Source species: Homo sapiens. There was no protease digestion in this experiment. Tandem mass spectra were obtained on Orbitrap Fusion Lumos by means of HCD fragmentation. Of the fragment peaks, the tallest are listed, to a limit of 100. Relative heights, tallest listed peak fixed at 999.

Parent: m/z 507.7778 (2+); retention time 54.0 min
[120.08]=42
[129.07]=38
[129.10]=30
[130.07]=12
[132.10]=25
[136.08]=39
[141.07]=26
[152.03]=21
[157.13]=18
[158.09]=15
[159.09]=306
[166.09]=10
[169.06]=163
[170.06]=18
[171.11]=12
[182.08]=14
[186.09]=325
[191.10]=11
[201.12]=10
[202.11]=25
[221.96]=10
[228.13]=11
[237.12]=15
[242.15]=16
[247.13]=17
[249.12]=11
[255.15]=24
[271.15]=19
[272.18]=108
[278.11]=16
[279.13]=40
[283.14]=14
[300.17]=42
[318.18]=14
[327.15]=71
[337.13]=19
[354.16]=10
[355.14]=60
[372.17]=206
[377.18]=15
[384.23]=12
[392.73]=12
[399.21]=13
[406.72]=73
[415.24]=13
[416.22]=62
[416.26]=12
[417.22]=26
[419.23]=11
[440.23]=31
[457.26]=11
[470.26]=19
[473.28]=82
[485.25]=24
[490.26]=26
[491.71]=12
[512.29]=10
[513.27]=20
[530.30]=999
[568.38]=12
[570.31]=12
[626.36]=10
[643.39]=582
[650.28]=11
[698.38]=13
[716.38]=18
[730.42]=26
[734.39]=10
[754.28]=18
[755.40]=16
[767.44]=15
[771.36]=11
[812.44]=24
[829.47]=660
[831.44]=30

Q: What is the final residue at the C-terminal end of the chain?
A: That is leucine or isoleucine (L/I).

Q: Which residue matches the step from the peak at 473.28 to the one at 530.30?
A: Here the gap is 57.02, a match for glycine (G) with its residue mass of 57.02.

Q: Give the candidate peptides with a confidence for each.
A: GQWLGGRQI - secure, 99%

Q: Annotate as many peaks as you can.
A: 132.10 is y1, 158.09 is a2, 159.09 is immonium W, 169.06 is b2-NH3, 171.11 is int. LG, 186.09 is b2, 228.13 is int. LGG, 242.15 is y2-H2O, 271.15 is int. GGR, 272.18 is int. WL-CO, 300.17 is int. WL, 354.16 is b3-H2O, 355.14 is b3-NH3, 372.17 is b3, 399.21 is int. GGRQ, 406.72 is y7-NH3^2+, 415.24 is y7^2+, 416.26 is y3, 457.26 is a4, 473.28 is y4, 485.25 is b4, 513.27 is y5-NH3, 530.30 is y5, 626.36 is y6-NH3, 643.39 is y6, 755.40 is b7, 812.44 is y7-NH3, 829.47 is y7

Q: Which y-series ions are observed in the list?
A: y1, y3, y4, y5, y6 and y7.

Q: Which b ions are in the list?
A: b2, b3, b4 and b7.